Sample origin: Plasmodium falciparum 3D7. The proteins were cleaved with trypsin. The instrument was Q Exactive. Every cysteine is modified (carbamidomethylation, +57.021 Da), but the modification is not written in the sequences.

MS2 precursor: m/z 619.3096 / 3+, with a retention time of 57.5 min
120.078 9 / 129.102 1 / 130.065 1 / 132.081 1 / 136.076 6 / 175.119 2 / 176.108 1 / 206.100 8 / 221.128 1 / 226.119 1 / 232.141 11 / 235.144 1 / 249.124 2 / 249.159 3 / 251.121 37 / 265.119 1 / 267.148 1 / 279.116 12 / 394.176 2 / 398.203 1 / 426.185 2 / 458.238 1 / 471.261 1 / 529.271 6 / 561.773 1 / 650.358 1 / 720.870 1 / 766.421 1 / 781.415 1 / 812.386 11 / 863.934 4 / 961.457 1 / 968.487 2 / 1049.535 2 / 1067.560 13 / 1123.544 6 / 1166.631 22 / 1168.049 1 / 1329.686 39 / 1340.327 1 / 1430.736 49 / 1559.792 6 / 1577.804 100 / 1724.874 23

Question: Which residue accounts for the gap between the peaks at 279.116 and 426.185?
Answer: Observed 147.069, residue mass 147.068, matched to phenylalanine (F).

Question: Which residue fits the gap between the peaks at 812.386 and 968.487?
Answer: With a residue mass of 156.101, arginine (R) matches the gap of 156.101.

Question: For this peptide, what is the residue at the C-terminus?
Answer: R (arginine).

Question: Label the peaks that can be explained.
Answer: 120.078 = imm. F; 136.076 = imm. Y; 175.119 = y1; 221.128 = internal-FT-CO; 232.141 = y2; 249.124 = internal-FT; 251.121 = a2; 265.119 = internal-TY; 279.116 = b2; 426.185 = b3; 458.238 = y4; 529.271 = y5; 812.386 = y8; 968.487 = y9; 1049.535 = y10-H2O; 1067.560 = y10; 1166.631 = y11; 1329.686 = y12; 1430.736 = y13; 1559.792 = y14-H2O; 1577.804 = y14; 1724.874 = y15

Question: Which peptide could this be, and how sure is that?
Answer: MFFTYVVRPGEAPEGR
Est. probability: 99%

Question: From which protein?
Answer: Glideosome associated protein with multiple membrane spans 1 (PF3D7_1323700, Q8IE80), residues 1 to 16.